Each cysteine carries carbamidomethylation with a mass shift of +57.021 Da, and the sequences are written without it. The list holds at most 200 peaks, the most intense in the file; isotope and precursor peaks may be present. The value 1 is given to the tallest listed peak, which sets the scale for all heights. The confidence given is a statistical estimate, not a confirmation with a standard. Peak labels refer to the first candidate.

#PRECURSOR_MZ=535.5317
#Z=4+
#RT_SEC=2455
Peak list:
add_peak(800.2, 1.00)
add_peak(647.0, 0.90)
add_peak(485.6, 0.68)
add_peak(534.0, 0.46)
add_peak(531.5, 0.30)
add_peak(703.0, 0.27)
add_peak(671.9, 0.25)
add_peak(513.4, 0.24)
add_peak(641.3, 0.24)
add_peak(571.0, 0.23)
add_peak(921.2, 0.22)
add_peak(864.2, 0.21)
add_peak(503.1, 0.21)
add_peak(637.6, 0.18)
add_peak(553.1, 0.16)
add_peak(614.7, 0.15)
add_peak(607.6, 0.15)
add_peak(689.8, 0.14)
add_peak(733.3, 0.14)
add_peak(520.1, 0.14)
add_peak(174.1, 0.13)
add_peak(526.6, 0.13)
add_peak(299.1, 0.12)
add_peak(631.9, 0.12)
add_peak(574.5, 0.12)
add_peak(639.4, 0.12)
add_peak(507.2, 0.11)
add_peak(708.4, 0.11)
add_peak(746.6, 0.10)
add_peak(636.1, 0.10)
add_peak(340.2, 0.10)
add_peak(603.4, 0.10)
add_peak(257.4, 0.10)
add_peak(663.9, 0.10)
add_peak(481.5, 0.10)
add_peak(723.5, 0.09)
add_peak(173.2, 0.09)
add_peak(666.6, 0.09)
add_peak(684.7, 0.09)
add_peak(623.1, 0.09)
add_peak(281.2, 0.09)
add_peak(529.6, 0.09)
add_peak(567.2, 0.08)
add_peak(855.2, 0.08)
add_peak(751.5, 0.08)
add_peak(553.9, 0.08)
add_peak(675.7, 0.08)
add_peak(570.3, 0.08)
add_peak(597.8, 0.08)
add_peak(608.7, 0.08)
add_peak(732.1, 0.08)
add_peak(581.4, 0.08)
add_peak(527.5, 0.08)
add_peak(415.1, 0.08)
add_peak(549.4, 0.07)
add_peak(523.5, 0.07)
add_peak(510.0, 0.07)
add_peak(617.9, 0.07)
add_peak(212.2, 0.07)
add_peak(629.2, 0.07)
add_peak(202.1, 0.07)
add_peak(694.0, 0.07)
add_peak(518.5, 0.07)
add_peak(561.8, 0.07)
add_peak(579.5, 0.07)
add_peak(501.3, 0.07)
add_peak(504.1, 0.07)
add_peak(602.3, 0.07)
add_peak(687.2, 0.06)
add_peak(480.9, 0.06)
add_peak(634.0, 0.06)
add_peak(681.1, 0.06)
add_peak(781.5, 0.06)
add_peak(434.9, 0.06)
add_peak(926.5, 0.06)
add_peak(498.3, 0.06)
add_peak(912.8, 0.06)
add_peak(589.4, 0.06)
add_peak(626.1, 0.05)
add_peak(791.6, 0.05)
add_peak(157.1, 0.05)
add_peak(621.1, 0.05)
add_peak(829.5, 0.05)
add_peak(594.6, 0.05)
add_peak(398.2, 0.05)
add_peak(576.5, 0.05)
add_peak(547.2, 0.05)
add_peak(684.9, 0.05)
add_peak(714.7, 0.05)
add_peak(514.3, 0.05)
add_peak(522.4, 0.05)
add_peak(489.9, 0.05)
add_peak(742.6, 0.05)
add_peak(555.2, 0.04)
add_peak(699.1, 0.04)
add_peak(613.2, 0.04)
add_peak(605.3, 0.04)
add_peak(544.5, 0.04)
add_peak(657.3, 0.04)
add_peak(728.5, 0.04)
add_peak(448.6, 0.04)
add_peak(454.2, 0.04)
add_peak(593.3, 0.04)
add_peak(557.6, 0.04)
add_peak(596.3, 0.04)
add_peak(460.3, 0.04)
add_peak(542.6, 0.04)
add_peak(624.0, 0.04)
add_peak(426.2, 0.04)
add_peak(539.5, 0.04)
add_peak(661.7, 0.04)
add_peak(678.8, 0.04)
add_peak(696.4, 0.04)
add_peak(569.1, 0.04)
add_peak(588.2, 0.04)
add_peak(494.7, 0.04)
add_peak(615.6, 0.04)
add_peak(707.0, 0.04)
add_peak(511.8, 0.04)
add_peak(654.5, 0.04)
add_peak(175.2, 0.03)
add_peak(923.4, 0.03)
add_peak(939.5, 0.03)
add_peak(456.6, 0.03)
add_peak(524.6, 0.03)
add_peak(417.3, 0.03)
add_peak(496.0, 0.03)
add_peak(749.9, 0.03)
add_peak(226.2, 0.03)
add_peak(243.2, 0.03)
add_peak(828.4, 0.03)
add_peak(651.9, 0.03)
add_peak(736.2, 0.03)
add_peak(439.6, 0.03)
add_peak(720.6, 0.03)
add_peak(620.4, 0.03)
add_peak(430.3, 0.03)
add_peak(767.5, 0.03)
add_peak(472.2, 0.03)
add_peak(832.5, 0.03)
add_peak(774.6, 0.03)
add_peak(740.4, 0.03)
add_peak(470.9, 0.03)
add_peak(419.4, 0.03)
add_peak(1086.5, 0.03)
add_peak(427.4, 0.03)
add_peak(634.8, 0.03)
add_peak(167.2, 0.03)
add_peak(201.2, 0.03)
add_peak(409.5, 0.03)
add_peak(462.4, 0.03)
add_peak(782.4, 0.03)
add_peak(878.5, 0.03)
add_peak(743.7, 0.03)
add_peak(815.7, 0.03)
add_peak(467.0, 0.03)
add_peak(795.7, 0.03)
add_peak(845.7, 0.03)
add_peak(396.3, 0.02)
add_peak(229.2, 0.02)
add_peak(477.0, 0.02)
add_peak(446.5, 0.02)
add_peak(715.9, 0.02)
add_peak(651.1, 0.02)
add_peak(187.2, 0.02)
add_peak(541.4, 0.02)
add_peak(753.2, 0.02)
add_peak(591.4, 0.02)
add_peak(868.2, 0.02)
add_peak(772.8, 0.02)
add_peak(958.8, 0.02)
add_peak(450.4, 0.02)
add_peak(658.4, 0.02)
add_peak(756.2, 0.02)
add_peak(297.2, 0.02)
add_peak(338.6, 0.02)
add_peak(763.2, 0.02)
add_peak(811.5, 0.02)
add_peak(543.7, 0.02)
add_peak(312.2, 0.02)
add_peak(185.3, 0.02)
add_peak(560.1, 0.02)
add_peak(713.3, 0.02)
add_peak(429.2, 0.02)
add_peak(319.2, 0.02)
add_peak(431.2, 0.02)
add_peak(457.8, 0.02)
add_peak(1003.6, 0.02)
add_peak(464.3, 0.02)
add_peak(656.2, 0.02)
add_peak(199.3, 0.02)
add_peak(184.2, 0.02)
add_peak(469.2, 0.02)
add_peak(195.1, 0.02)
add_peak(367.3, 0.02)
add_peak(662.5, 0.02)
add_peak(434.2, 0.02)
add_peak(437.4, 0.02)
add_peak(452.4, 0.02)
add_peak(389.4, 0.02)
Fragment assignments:
  513.4 y4
  257.4 y4^2
  733.3 y6 +GY
  832.5 y7 +V
  751.5 y13^2
  800.2 y14^2 +P
  864.2 y15^2 +Q
  921.2 y16^2 +N
  647.0 y17^3 +P
  202.1 b2 +NS
  299.1 b3 +P
  281.2 b3-H2O
  723.5 b14-H2O^2
  174.1 a2
  514.3 y4 M+1
Assignment: NSPNQPQVRDGNVGYPKLR 99%
Formula: C91H147N31O29
Explained intensity: 23%
Bonds covered: 8 of 18
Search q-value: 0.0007
Protein: BAG family molecular chaperone regulator 3 (BAG3, A0A6J0T4C0)
Residues: 72-90
Order taken from the database: N1-S2, Q7-N12, G14-Y15, P16-R19

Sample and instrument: Taxonomy: Pogona vitticeps. The digest was prepared with trypsin. Note that the instrument was Orbitrap Fusion Lumos. MS2 resolution: low (0.5 m/z tolerance).